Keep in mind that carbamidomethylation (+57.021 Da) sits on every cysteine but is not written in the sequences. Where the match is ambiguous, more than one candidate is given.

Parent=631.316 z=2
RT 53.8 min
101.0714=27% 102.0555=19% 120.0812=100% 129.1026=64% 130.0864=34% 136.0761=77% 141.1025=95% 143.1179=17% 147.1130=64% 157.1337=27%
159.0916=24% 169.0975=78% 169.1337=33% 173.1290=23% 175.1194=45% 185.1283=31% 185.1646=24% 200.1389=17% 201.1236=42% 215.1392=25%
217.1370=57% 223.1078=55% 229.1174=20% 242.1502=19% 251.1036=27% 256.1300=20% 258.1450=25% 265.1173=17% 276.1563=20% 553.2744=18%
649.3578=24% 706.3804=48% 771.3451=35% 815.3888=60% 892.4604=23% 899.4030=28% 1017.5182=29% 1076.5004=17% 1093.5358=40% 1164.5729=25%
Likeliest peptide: PASNWGPYLEK - 99%
Formula: C59H84N14O17
Theoretical neutral mass: 1260.6139 Da
Explained intensity: 47%
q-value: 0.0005
Protein match: Sodium- and chloride-dependent neutral and basic amino acid transporter B(0+) (Slc6a14, Q9JMA9)
Protein positions: 598-608
Observed mass: 1260.617 Da
Peak identities: 141.1025 a2 | 169.0975 b2 | 136.0761 imm. Y | 147.1130 y1 | 129.1026 y1-H2O | 706.3804 y6 | 1093.5358 y9 | 130.0864 y1-NH3 | 258.1450 y2-H2O | 1164.5729 y10 | 159.0916 imm. W | 649.3578 y5 | 892.4604 y7 | 276.1563 y2 | 256.1300 b3 | 102.0555 imm. E | 1076.5004 y9-NH3

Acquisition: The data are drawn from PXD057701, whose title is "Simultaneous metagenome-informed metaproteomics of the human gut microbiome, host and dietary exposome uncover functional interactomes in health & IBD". Organisms in this study: Homo sapiens and Mus musculus. Stool lysed in 5% SDS, S-trap tryptic digestion, Oasis HLB cleanup; nanoUPLC HSS T3 C18, 155 min gradient; Q Exactive HF-X data-dependent Top10 label-free acquisition. The proteins had been digested by trypsin. The fragmentation method was HCD.